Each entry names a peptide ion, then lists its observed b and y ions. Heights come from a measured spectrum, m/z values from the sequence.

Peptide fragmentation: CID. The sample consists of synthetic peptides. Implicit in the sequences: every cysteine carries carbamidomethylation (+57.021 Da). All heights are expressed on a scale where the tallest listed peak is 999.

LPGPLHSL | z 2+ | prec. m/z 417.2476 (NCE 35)
132.102	6	y1
211.144	57	b2
219.134	40	y2
235.142	1	y4 2+
268.166	9	b3
283.668	8	y5 2+
308.184	12	b6 2+
312.179	73	y6 2+
351.700	194	b7 2+
356.193	22	y3
360.706	999	y7 2+
365.218	21	b4
469.277	10	y4
478.302	9	b5
566.330	25	y5
615.361	55	b6
623.351	198	y6
702.393	20	b7
720.404	97	y7

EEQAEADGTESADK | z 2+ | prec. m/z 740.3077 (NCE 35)
259.092	18	b2
262.140	42	y2
333.177	28	y3
354.164	1	y7 2+
387.151	42	b3
411.677	2	y8 2+
420.209	164	y4
447.196	1	y9 2+
458.188	38	b4
547.236	5	y11 2+
549.251	106	y5
587.231	133	b5
611.265	236	y12 2+
650.299	54	y6
658.268	115	b6
675.786	13	y13 2+
707.321	391	y7
773.295	95	b7
822.348	583	y8
830.316	15	b8
893.385	999	y9
931.364	38	b9
1022.427	407	y10
1060.406	44	b10
1093.464	277	y11
1147.439	16	b11
1218.476	24	b12
1221.523	55	y12
1333.503	37	b13
1350.566	1	y13

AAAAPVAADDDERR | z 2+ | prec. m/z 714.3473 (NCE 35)
214.119	72	b3
285.156	84	b4
331.220	201	y2
382.208	72	b5
460.263	330	y3
474.212	75	y8 2+
481.277	181	b6
523.747	19	y9 2+
552.314	146	b7
572.273	999	y10 2+
575.290	343	y4
607.792	376	y11 2+
623.351	74	b8
627.291	5	b13 2+
643.310	282	y12 2+
678.829	112	y13 2+
690.317	481	y5
738.378	169	b9
805.344	41	y6
853.405	130	b10
876.381	53	y7
947.418	63	y8
968.432	122	b11
1046.486	20	y9
1097.475	87	b12
1143.539	176	y10
1214.576	14	y11
1253.576	145	b13
1285.613	3	y12

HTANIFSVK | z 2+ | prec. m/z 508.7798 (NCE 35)
147.113	51	y1
212.601	7	b4 2+
239.114	419	b2
246.181	87	y2
297.186	5	y5 2+
310.151	12	b3
333.213	98	y3
342.677	32	b6 2+
354.208	2	y6 2+
386.193	25	b7 2+
424.194	26	b4
435.727	9	b8 2+
440.250	29	y8 2+
480.282	264	y4
537.278	98	b5
593.366	45	y5
684.346	113	b6
707.409	99	y6
771.378	115	b7
778.446	999	y7
870.447	164	b8
879.493	730	y8

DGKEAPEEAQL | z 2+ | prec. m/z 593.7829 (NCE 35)
173.056	1	b2
251.119	3	b5 2+
260.160	59	y2
301.151	13	b3
331.198	55	y3
364.167	8	b7 2+
428.688	60	b8 2+
430.193	50	b4
460.240	31	y4
464.206	192	b9 2+
501.230	769	b5
507.759	15	y9 2+
528.236	999	b10 2+
536.269	32	y10 2+
598.283	6	b6
686.336	693	y6
727.326	89	b7
757.373	45	y7
856.368	217	b8
886.415	26	y8
927.405	238	b9
1014.510	3	y9
1055.464	37	b10
1071.532	3	y10

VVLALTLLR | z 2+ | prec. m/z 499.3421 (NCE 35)
175.119	47	y1
199.144	256	b2
288.203	140	y2
308.213	1	y5 2+
312.228	136	b3
343.732	2	y6 2+
383.265	246	b4
400.274	156	y7 2+
401.287	161	y3
502.335	1	y4
597.397	102	b6
615.419	341	y5
686.456	314	y6
710.481	71	b7
799.540	999	y7
823.565	69	b8
898.608	12	y8

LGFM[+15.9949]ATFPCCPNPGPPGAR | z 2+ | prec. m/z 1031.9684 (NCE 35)
303.178	1	y3
318.181	2	b3
400.230	8	y4
465.217	17	b4
497.283	53	y5
536.254	14	b5
554.305	17	y6
591.761	5	y11 2+
637.301	22	b6
640.287	5	y12 2+
651.357	221	y7
713.821	14	y13 2+
764.345	3	y14 2+
765.400	13	y8
784.370	98	b7
799.864	4	y15 2+
862.453	115	y9
873.381	17	y16 2+
881.423	4	b8
946.916	15	y17 2+
975.426	9	y18 2+
1022.484	67	y10
1041.453	5	b9
1182.514	23	y11
1201.484	42	b10
1279.567	999	y12
1298.537	4	b11
1412.580	107	b12
1426.635	200	y13
1509.632	6	b13
1527.683	68	y14
1566.654	43	b14
1598.720	35	y15
1663.707	6	b15
1760.759	1	b16
1817.781	2	b17
1888.818	16	b18
1892.824	1	y17

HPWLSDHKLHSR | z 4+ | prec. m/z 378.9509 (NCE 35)
118.063	1	b2 2+
131.579	1	y2 2+
171.436	4	y4 3+
175.119	12	y1
200.109	16	y3 2+
211.103	5	b3 2+
214.134	1	y5 3+
235.119	96	b2
256.651	41	y4 2+
259.821	482	y6 3+
262.151	59	y2
267.645	6	b4 2+
298.163	25	y7 3+
311.161	23	b5 2+
320.698	32	y5 2+
327.174	88	y8 3+
334.503	4	b8 3+
364.868	31	y9 3+
368.674	15	b6 2+
372.198	12	b9 3+
389.228	348	y6 2+
399.210	42	y3
417.884	30	b10 3+
421.198	71	b3
426.895	22	y10 3+
437.204	6	b7 2+
446.741	92	y7 2+
446.895	92	b11 3+
459.246	999	y11 3+
490.257	297	y8 2+
501.251	7	b8 2+
512.294	83	y4
534.282	45	b4
546.799	77	y9 2+
557.793	14	b9 2+
621.314	7	b5
626.323	1	b10 2+
639.839	33	y10 2+
640.389	48	y5
669.839	1	b11 2+
688.365	1	y11 2+
736.341	37	b6
777.448	2	y6
873.400	1	b7
892.475	1	y7
979.507	1	y8
1092.591	1	y9

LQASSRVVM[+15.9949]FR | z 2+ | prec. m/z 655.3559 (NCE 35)
242.150	654	b2
313.187	233	b3
322.180	613	b6 2+
322.187	613	y2
334.183	33	y5 2+
400.219	51	b4
421.248	651	b8 2+
455.750	64	y7 2+
469.223	297	y3
487.251	155	b5
494.766	158	b9 2+
499.266	175	y8 2+
534.785	191	y9 2+
568.291	440	y4
568.300	440	b10 2+
598.814	239	y10 2+
643.352	427	b6
667.360	371	y5
742.421	324	b7
823.461	54	y6
841.489	957	b8
910.493	30	y7
988.524	999	b9
997.525	10	y8
1068.562	42	y9
1135.593	639	b10

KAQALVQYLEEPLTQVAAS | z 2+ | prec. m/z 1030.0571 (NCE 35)
328.198	8	b3
347.193	14	y4
399.235	16	b4
475.251	30	y5
508.300	5	b9 2+
512.319	91	b5
576.299	47	y6
611.388	291	b6
637.343	9	b11 2+
689.383	15	y7
739.446	185	b7
742.411	23	b13 2+
786.436	633	y8
792.935	79	b14 2+
856.965	103	b15 2+
902.509	280	b8
906.499	767	b16 2+
915.478	222	y9
942.017	596	b17 2+
977.536	932	b18 2+
1015.594	260	b9
1044.521	54	y10
1144.636	409	b10
1157.605	135	y11
1273.679	999	b11
1320.668	86	y12
1370.731	14	b12
1448.727	122	y13
1483.816	116	b13
1547.795	34	y14
1584.863	89	b14
1660.879	5	y15
1712.922	47	b15
1731.916	5	y16
1811.990	8	b16
1859.975	4	y17
1883.027	1	b17